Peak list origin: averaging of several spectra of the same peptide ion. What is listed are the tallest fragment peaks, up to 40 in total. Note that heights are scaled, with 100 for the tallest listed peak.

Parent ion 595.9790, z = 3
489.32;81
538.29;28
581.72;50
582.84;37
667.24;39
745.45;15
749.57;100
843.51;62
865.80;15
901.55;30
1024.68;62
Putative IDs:
1. [iTRAQ8plex]-GIWISYWSQADR [tentative, 60%]
Identified fragments:
y4 489.32
b6 1024.68
b5-H2O 843.51
y6-NH3 745.45

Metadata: Sample species: Arabidopsis thaliana. Fragmentation type: CID. Fragment masses are of low resolution, good to about 0.5 m/z.